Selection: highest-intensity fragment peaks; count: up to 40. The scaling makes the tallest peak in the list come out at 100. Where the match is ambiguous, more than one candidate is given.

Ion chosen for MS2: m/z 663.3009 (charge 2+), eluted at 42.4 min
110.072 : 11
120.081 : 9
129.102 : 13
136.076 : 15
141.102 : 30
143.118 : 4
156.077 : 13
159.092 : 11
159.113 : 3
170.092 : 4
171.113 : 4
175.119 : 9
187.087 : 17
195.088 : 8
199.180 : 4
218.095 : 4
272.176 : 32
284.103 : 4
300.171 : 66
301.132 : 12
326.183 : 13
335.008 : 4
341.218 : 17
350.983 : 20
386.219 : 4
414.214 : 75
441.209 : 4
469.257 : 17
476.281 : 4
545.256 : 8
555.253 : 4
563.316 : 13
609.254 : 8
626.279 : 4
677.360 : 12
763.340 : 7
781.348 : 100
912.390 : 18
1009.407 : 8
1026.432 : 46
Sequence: LWNMPENN[Deamidated]GLH (high)
Mods: deamidation on N8 | Molecular formula: C58H84N16O18S | Theoretical neutral mass: 1324.5870 Da | Precursor mass error: +0.2 ppm | Bonds covered: 7 of 10 | Protein: Lariat debranching enzyme (DBR1, Q9UK59) | Taxon: Homo sapiens | Precursor neutral mass: 1324.587 Da | Residues the ladder does not order: L1-W2, P5-E6, G9-L10
Annotated peaks: 156.08 is y1, 326.18 is y3, 441.21 is y4, 555.25 is y5, 781.35 is y7, 912.39 is y8, 1026.43 is y9, 300.17 is b2, 414.21 is b3, 545.26 is b4, 763.34 is y7-18, 1009.41 is y9-17, 272.18 is a2, 386.22 is a3, 143.12 is internal GL-28, 171.11 is internal GL, 301.13 is internal WN, 626.28 is internal PENN[Deamidated]GL, 110.07 is Imm-H, 159.09 is Imm-W

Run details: Biological source: Homo sapiens. These are HCD spectra.